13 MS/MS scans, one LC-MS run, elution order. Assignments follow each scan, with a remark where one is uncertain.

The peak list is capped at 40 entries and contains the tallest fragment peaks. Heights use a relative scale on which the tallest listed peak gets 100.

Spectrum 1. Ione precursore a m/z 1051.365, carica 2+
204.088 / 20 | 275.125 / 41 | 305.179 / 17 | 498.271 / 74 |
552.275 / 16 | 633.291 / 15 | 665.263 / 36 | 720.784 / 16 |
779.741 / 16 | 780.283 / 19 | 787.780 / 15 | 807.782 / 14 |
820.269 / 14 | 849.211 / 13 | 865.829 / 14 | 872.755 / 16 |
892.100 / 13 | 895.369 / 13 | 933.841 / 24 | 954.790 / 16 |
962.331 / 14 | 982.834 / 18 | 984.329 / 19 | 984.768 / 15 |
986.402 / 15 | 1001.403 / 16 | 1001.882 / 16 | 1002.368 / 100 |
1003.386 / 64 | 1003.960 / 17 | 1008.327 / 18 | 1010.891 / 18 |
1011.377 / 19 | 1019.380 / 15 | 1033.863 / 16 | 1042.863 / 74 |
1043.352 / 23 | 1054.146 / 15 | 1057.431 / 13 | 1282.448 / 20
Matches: {"HHADEDDEEEDDS(+79.97)PPER": "weak, 50%"}
Interpreted peaks: b2 275.125, y4 498.271, y5 665.263, y6 780.283, y16-H3PO4++ 933.841, y16++ 982.834, parent-H3PO4++ 1002.368, parent-NH3++ 1042.863, y10 1282.448

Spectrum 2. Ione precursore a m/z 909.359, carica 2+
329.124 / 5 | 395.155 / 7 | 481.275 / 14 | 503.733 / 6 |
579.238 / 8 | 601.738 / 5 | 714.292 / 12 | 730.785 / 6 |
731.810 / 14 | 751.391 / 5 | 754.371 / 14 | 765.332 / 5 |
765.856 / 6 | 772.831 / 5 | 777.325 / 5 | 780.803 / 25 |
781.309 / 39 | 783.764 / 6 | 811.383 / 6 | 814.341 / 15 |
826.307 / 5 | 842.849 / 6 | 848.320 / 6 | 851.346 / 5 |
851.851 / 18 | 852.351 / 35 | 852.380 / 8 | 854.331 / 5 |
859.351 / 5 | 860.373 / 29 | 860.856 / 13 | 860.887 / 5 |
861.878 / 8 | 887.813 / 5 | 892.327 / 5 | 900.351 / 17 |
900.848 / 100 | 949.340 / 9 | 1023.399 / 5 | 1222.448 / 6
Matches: {"QEPC(+57.02)AQHN(+0.98)GS(+79.97)EPASPK": "weak, 55%"}
Interpreted peaks: y5-H2O 481.275, y10-H3PO4++ 503.733, b6 714.292, y14-H3PO4++ 731.810, y8-H3PO4 754.371, y7-H2O 777.325, y14++ 780.803, y14++ M+1 781.309, b7 851.346, y8 852.351, parent-H3PO4++ 860.373, parent-H2O++ 900.351, parent-NH3++ 900.848, b8-NH3 949.340, b9 1023.399

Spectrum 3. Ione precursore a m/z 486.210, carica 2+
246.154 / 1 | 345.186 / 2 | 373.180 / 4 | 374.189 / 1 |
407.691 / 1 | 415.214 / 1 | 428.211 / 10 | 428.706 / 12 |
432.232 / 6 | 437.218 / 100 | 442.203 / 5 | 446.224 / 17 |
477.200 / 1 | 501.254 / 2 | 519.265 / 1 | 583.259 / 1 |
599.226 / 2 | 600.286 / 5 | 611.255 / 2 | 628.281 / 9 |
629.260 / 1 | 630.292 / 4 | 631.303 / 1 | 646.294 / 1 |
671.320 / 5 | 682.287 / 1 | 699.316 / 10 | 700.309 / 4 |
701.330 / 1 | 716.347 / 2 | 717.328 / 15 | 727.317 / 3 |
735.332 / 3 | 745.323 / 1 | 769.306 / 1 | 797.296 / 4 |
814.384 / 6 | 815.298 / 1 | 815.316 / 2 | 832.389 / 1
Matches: {"RSES(+79.97)WAR": "very strong, 98%"}
Interpreted peaks: y2 246.154, a3 345.186, b3 373.180, y3 432.232, parent-H3PO4++ 437.218, b4-H3PO4 442.203, parent-H2O++ 477.200, y4-H3PO4 501.254, y4 599.226, b5-H3PO4 628.281, y5-H3PO4 630.292, b6-H3PO4 699.316, y6-H3PO4 717.328, b6 797.296, y6 815.298

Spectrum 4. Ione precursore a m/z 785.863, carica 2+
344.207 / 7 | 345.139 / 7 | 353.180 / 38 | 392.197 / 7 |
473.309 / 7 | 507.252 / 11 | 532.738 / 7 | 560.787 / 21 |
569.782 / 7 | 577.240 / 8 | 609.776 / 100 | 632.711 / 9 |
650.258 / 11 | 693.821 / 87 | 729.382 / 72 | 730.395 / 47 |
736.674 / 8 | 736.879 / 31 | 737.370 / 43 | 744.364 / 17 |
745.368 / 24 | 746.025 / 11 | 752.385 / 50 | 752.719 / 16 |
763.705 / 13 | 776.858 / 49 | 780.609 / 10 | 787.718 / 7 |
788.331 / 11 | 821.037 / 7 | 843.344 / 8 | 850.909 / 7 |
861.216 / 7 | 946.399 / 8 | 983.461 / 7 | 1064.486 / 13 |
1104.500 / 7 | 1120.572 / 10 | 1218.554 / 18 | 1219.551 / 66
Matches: {"PSPAPGPGT(+79.97)PTGTPTR": "strong, 85%"}
Interpreted peaks: b4 353.180, b6 507.252, y10++ 532.738, y12-H3PO4++ 560.787, y12++ 609.776, y14++ 693.821, y7 729.382, parent-H3PO4++ 736.879, b9-H3PO4 744.364, parent-H2O++ 776.858, y12-H3PO4 1120.572, y12 1218.554

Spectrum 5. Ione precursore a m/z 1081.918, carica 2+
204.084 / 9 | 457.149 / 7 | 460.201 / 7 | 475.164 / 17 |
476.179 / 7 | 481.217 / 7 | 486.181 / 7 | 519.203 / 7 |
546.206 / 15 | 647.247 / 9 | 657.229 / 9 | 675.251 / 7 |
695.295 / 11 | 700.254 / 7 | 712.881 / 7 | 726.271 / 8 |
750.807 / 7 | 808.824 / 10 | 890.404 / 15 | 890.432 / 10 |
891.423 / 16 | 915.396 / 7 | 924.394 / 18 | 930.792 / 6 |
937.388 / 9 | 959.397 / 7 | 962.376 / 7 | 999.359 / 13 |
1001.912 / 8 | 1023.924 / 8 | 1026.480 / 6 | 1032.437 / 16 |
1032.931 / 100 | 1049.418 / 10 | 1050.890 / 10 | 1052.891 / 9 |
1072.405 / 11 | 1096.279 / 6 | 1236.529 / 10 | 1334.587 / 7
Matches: {"TDEEAEGPYS(+79.97)DNEM(+15.99)LTHK at M+1": "very weak, 30%", "TDEEAEGPYSDNEM(+15.99)LT(+79.97)HK at M+1": "very weak, 25%"}
Interpreted peaks, taking the likeliest candidate: b4-H2O 457.149, b4 475.164, b5 546.206, b6-H2O 657.229, b6 675.251, y13++ 808.824, y16-H3PO4++ 924.394, b17-H2O++ 999.359, parent-H3PO4++ 1032.437, parent-H3PO4++ M+1 1032.931, parent-CH4SO++ 1049.418, parent-H2O++ 1072.405

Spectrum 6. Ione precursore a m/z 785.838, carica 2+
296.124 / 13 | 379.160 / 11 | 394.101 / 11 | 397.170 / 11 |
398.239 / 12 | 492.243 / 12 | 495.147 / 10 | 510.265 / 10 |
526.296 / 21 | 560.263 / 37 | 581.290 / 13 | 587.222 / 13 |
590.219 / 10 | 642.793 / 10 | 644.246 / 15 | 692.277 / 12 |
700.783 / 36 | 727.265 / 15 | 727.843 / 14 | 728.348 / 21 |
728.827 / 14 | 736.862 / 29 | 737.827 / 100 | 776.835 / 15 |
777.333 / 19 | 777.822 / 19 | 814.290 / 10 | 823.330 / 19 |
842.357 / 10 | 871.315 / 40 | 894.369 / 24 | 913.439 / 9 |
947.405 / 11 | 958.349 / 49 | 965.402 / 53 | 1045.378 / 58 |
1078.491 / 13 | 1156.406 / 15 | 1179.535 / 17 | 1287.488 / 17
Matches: {"GILNQSSGSS(+79.97)PDSNK": "strong, 95%"}
Interpreted peaks: b4 398.239, b5 526.296, y5 560.263, y11++ 587.222, y12++ 644.246, y13-NH3++ 692.277, y13++ 700.783, y6 727.265, parent-H2O++ 776.835, parent-NH3++ 777.333, y7 814.290, y8 871.315, b10-H3PO4 913.439, y10-H3PO4 947.405, y9 958.349, y10 1045.378, y11-NH3 1156.406, y12 1287.488

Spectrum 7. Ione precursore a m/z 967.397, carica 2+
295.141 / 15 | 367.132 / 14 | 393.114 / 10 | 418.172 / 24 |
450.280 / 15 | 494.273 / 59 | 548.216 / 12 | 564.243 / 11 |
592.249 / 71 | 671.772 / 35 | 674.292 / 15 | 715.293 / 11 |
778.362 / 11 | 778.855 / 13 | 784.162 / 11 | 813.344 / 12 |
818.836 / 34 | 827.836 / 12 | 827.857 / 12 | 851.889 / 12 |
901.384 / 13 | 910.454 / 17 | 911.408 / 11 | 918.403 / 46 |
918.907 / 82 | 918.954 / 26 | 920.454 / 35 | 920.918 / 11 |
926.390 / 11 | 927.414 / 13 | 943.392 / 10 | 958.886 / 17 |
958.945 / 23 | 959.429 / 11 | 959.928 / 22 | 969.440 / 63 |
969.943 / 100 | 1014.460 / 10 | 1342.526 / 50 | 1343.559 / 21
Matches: {"AKS(+79.97)PQPPVEEEDEHFD": "strong, 90%"}
Interpreted peaks: b3 367.132, internal-S(+79.97)PQ 393.114, y3 418.172, b5-H3PO4 494.273, b5 592.249, y11++ 671.772, b14-H3PO4++ 778.362, b14-NH3++ 818.836, b15-H3PO4++ 851.889, parent-H3PO4++ 918.403, parent-H3PO4++ M+1 918.907, parent-NH3++ 958.886, b9 1014.460, y11 1342.526

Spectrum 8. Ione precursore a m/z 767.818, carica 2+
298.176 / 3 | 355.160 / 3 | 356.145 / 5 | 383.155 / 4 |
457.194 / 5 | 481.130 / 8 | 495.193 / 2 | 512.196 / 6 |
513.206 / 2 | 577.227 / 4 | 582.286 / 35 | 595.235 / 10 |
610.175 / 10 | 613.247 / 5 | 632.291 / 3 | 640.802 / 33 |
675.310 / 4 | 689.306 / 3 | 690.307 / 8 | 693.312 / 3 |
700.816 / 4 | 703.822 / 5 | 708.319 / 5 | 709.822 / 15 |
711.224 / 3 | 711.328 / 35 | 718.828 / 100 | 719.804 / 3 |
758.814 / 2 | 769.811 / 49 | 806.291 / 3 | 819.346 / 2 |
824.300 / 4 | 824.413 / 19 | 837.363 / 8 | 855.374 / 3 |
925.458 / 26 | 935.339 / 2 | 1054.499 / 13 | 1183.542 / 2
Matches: {"SS(+79.97)PEETIEPESLH": "strong, 95%"}
Interpreted peaks: internal-PEE 356.145, b4-H3PO4 383.155, internal-PEET 457.194, b4 481.130, b5-H3PO4 512.196, y5 582.286, b5 610.175, b6-H3PO4 613.247, y11++ 640.802, y12-H3PO4++ 675.310, y6-H2O 693.312, b6 711.224, y6 711.328, parent-H3PO4++ 718.828, parent-H2O++ 758.814, b7-H2O 806.291, b7 824.300, y7 824.413, b8-H3PO4 855.374, y8 925.458, b8-H2O 935.339, y9 1054.499, y10 1183.542

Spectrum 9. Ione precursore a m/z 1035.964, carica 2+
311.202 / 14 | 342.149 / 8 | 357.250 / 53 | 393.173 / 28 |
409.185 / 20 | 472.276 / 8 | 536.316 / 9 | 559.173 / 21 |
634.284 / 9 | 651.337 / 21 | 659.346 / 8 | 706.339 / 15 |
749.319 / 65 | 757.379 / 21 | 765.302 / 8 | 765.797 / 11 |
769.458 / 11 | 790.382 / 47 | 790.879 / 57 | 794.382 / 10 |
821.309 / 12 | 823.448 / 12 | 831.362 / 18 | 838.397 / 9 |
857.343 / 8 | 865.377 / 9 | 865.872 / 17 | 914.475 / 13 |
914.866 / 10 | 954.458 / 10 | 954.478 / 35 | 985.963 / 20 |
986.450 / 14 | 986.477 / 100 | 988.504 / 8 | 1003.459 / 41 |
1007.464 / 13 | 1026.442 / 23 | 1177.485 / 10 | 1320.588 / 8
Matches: {"TYVDPHT(+79.97)YEDPNQAVLK at M+1": "very weak, 25%", "T(+79.97)YVDPHTYEDPNQAVLK at M+1": "very weak, 15%", "GGGSKPWSARTEERET(+79.97)SR": "very weak, 10%"}
Interpreted peaks, taking the likeliest candidate: y7 769.458, parent-H3PO4++ 986.477, parent-H2O++ 1026.442

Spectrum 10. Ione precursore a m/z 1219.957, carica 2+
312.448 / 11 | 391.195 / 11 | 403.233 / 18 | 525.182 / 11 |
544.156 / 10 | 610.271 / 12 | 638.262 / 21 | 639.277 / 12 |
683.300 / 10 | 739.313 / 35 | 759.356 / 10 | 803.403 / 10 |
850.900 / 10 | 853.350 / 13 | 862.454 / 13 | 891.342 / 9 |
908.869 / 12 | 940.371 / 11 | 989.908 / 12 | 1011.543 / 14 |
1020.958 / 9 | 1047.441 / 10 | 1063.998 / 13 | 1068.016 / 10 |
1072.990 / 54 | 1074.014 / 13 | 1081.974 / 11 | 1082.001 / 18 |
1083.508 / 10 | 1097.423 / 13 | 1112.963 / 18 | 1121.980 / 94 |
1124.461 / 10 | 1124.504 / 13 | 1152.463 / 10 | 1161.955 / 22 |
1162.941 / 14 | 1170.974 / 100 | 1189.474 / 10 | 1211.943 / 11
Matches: {"SC(+57.02)YNLTNPSDS(+79.97)GRGS(+79.97)S(+79.97)LLDR": "moderate, 70%"}
Interpreted peaks: y3 403.233, b4 525.182, a5 610.271, b5 638.262, y5 683.300, b6 739.313, b7 853.350, y16-H3PO4++ 908.869, y18-H3PO4++ 1047.441, b10 1152.463, parent-H3PO4++ 1170.974, y10-H3PO4 1189.474

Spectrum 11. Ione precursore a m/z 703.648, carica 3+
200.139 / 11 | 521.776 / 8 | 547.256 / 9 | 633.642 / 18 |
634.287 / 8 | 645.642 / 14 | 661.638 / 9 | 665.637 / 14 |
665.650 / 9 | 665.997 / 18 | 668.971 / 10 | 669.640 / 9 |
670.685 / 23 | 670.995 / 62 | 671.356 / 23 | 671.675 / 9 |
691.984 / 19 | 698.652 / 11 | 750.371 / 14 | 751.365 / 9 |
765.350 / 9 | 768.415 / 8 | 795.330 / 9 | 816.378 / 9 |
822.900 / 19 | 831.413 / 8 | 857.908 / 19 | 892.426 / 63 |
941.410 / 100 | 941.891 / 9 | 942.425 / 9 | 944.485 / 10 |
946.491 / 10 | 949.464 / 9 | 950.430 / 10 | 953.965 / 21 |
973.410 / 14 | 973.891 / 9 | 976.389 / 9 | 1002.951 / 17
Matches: {"NIS(+79.97)AGSLGSLLGHHHGQGAES": "very weak, 30%", "NISAGS(+79.97)LGSLLGHHHGQGAES": "very weak, 20%", "NISAGSLGSLLGHHHGQGAES(+79.97)": "very weak, 10%"}
Interpreted peaks, taking the likeliest candidate: a2 200.139, y20+++ 665.637, parent-H3PO4+++ 670.995, y15++ 750.371, y18++ 857.908, y19-H3PO4++ 892.426, y19++ 941.410

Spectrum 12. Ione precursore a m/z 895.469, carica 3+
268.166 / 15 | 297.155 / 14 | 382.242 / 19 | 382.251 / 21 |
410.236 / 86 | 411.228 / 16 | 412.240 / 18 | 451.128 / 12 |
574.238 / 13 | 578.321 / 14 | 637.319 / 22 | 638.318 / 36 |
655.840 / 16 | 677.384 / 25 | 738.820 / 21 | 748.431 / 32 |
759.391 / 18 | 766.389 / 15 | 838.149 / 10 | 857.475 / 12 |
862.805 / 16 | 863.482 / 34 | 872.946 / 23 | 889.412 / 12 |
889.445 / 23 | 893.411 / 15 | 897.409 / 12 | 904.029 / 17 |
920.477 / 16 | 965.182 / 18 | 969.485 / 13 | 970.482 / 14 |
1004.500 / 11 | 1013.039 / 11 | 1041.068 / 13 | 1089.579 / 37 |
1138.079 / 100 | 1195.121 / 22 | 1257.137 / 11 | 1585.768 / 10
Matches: {"PAQLPAVAPIAASSHPHSSVITS(+79.97)PLR": "moderate, 70%", "PAQLPAVAPIAASSHPHSS(+79.97)VITSPLR": "very weak, 5%", "PAQLPAVAPIAASSHPHSSVIT(+79.97)SPLR": "very weak, 5%", "PAQLPAVAPIAASSHPHS(+79.97)SVITSPLR": "very weak, 5%"}
Interpreted peaks, taking the likeliest candidate: internal-PAV 268.166, b3 297.155, a4 382.242, b4 410.236, b6 578.321, y11++ 637.319, b8 748.431, y6 766.389, parent-H3PO4+++ 862.805, y17++ 920.477, y19++ 1004.500, y21++ 1089.579, y22++ 1138.079

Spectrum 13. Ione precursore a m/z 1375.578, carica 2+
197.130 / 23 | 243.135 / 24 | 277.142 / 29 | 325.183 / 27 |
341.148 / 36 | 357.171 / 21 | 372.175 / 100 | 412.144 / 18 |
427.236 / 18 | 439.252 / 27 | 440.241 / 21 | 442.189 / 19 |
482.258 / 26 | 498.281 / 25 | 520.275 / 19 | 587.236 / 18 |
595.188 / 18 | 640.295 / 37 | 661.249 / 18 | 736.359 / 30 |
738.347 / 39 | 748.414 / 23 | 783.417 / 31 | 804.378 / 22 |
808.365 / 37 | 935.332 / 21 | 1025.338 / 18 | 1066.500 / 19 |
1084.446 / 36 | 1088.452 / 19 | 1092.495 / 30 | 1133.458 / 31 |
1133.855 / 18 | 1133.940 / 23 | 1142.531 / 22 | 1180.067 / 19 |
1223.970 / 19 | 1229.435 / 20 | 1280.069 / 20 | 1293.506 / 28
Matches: {"ELELPEN(+0.98)IADSSC(+57.02)TGS(+79.97)TEESEMLK": "very weak, 30%", "ELELPENIADSSC(+57.02)TGS(+79.97)TEESEMLK at M+1": "very weak, 15%", "ELELPENIADSSC(+57.02)TGSTEES(+79.97)EMLK at M+1": "very weak, 10%", "ELELPENIADSSC(+57.02)TGST(+79.97)EESEMLK at M+1": "very weak, 10%"}
Interpreted peaks, taking the likeliest candidate: b2 243.135, b3 372.175, y4 520.275, y6 736.359, b7-H2O 808.365, y20-H3PO4++ 1084.446, y10-H3PO4 1092.495, y9 1133.458

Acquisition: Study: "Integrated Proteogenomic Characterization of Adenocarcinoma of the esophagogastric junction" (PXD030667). Sample organism: Homo sapiens. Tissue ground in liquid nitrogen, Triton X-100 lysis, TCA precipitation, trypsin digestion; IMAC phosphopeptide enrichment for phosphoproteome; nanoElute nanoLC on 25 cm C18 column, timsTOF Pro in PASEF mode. Digestion: trypsin.